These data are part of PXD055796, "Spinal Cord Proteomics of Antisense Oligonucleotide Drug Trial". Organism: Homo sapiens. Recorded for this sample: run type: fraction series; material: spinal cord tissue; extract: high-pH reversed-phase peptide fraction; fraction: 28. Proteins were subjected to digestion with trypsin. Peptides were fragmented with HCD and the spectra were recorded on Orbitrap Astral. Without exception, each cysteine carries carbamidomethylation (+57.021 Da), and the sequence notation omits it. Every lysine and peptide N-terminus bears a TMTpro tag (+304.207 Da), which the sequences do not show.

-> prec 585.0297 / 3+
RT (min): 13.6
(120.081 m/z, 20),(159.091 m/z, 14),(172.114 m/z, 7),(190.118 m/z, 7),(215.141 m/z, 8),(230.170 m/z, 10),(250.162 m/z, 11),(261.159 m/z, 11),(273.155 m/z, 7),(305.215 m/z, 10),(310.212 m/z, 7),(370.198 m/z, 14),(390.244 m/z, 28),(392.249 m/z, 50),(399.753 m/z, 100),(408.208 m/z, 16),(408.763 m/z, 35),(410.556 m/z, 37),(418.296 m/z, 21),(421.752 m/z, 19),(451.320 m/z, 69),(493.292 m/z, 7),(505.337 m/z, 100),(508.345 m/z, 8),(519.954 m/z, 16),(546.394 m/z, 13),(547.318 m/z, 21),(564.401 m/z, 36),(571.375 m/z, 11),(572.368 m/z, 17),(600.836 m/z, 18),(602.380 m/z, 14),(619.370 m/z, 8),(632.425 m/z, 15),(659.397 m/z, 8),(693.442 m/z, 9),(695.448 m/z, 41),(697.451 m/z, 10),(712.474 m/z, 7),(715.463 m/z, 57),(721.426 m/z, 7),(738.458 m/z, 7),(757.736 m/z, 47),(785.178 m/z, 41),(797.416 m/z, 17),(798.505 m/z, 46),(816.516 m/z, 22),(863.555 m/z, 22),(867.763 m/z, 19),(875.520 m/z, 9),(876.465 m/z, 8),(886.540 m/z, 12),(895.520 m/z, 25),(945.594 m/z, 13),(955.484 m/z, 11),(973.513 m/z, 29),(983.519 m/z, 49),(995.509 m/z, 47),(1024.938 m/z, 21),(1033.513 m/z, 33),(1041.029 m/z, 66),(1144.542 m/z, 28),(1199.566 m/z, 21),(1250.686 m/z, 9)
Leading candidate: SLPITIEMLK
Match confidence: very high, 99%
Chemical formula: C68[13C]14H143N13[15N]4O21S
Monoisotopic mass: 1752.0716 Da
Matched intensity: 31%
Bond coverage: 8 of 9
From protein: Phosphatase and actin regulator 4 (PHACTR4, Q8IZ21)
Residues: 464-473
Organism: Homo sapiens
Peaks accounted for: 305.215 cleaved tag | 392.249 b1 | 451.320 y1 | 505.337 b2 | 546.394 y2-H2O | 564.401 y2 | 602.380 b3 | 695.448 y3 | 697.451 b4-H2O | 715.463 b4 | 798.505 b5-H2O | 816.516 b5